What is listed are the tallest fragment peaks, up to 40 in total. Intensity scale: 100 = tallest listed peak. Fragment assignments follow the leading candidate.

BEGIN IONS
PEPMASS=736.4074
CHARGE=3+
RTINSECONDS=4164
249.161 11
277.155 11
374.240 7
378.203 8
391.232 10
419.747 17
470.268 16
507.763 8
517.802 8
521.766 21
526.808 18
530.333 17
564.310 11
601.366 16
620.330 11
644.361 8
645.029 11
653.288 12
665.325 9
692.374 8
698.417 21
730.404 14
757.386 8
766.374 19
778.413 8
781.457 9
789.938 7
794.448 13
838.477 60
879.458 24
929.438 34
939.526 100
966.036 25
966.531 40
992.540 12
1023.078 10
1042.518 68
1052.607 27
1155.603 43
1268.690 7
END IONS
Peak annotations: a2 (249.161) | b2 (277.155) | y4 (374.240) | b3 (378.203) | y9^2+ (391.232) | y10^2+ (419.747) | y11^2+ (470.268) | y12-H2O^2+ (517.802) | b9^2+ (521.766) | y12^2+ (526.808) | y6 (530.333) | y7 (601.366) | b5 (620.330) | y20^3+ (644.361) | y8 (698.417) | parent-H2O^3+ (730.404) | b6 (757.386) | y9 (781.457) | y17^2+ (794.448) | y10 (838.477) | b8 (929.438) | y11 (939.526) | y20^2+ (966.036) | y20^2+ M+1 (966.531) | b9 (1042.518) | y12 (1052.607) | b10 (1155.603) | b11 (1268.690)
Best match: YITLEHGDLILTGT[Dehydrated]PAGVGAVK [90%]
Chemical formula: C101H163N25O30
Precursor error: +0.3 ppm
Share of listed intensity explained: 83%
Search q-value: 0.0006
Precursor neutral mass: 2206.200 Da

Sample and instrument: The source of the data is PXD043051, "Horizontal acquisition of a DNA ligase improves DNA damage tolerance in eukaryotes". Origin (species): Adineta vaga. Experimental condition: material: whole animal soluble protein extract. The proteins underwent trypsin digestion. Instrument = timsTOF Pro.